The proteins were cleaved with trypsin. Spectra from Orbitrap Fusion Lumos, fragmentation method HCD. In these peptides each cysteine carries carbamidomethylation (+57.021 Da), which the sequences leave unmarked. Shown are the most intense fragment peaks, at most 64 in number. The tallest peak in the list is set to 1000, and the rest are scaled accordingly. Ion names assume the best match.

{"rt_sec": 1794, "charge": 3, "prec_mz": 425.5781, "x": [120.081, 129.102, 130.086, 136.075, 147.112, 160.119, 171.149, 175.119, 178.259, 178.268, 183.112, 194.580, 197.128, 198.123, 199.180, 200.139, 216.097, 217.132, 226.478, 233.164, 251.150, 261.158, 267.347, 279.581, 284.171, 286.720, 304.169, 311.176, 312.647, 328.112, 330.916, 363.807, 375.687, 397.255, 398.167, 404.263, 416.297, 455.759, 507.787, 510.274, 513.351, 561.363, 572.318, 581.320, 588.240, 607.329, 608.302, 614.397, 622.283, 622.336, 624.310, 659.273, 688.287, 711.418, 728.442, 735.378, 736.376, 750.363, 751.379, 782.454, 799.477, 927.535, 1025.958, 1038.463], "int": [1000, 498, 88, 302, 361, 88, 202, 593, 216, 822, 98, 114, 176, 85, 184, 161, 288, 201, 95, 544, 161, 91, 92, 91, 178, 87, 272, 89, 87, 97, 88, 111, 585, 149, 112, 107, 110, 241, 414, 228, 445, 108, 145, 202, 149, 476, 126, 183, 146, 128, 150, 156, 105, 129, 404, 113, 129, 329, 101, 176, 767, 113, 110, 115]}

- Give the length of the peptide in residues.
  Length: 11 residues.

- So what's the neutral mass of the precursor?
  1273.712 Da, which is the difference m/z − 1.00728 multiplied by 3.

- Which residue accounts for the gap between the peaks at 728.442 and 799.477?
  With a residue mass of 71.037, alanine (A) matches the gap of 71.035.

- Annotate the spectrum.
    120.081 Imm-F
  799.477 y7
  175.119 y1
  233.164 a2
  513.351 y4
  507.787 y9++
  728.442 y6
  455.759 y8-NH3++
  581.320 y10++
  614.397 y5
  782.454 y7-NH3
  200.139 y3-NH3++
  572.318 y10-H2O++
  711.418 y6-NH3
  927.535 y8
  416.297 y3
  261.158 b2

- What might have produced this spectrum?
  1. IFSQANTPLKR	99%

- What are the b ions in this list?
  b2.

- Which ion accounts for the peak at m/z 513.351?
  mz=513.351; ion=y4; description=the last 4 residues (PLKR), charge 1+

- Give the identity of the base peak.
  m/z 120.081 corresponds to Imm-F, i.e. the immonium ion of phenylalanine.